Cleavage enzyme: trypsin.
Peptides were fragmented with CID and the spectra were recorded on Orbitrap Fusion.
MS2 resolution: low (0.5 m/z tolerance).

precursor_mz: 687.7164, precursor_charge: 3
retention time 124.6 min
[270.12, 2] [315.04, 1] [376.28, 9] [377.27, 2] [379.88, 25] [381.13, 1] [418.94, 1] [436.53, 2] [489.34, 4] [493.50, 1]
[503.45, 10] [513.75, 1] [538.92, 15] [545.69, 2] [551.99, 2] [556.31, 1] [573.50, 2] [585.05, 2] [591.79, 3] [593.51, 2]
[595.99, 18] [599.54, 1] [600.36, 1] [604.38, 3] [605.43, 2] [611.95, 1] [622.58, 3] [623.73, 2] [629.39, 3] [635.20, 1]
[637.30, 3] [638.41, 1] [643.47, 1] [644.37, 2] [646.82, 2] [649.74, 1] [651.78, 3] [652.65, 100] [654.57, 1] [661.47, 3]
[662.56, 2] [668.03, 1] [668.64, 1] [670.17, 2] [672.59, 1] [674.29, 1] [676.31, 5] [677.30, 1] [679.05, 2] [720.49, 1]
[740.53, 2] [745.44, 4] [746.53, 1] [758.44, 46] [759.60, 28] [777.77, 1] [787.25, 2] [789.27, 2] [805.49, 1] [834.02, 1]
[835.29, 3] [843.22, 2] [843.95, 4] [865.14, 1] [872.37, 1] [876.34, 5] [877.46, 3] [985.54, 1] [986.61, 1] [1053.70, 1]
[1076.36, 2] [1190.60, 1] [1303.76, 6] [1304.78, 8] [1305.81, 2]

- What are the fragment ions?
  376.28 y1 +K(tmt), 489.34 y2 +L, 604.38 y3 +D, 661.47 y4 +G, 758.44 y5 +P, 379.88 y5^2, 745.44 b5, 876.34 b6 +M, 503.45 b7^2 +E, 538.92 b8^2 +A, 595.99 b9^2 +N, 1303.76 b10 +L, 652.65 b10^2, 377.27 y1 13C, 746.53 b5 13C, 759.60 y5 13C, 877.46 b6 13C

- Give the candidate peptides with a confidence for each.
  (tmt)-TTIEAMEANLPGDLK(tmt)
ID confidence: 0.99

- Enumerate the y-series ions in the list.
  y1, y2, y3, y4 and y5.